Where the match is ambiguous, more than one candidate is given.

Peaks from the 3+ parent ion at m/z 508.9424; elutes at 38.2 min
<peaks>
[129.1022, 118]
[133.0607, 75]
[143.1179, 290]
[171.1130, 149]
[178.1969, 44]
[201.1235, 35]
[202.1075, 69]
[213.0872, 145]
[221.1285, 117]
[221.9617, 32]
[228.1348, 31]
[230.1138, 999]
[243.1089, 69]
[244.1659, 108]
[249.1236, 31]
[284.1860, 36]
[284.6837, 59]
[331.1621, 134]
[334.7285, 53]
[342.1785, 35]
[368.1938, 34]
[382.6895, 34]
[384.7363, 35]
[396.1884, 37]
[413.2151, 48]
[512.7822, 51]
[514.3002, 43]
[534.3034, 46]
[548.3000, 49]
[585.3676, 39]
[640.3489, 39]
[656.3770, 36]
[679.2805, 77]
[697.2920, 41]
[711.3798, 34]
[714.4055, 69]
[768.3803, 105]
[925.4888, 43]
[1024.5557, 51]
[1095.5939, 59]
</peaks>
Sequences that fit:
#1 AVGNALNAAKNAVTPN (99%)
Chemical formula: C64H109N21O22; Calculated monoisotopic mass: 1523.8056 Da; Bond coverage: 11 of 15; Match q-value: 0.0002; Precursor neutral mass: 1523.805 Da
Peak assignments: 230.1138 -> y2; 143.1179 -> a2; 171.1130 -> b2; 213.0872 -> y2-NH3; 331.1621 -> y3; 133.0607 -> y1; 243.1089 -> GNA internal; 1095.5939 -> b12; 1024.5557 -> b11; 512.7822 -> b11++; 548.3000 -> b12++; 413.2151 -> b5; 640.3489 -> b7; 396.1884 -> b5-NH3; 201.1235 -> VT internal; 342.1785 -> b4; 711.3798 -> b8; 228.1348 -> b3

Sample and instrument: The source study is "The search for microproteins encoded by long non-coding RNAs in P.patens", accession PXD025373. The sample is from Physcomitrium patens. Recorded for this sample: material: gametophore; extract: endogenous peptides. The peptides were analyzed without enzymatic digestion. Instrument = Q Exactive HF; fragmentation = HCD.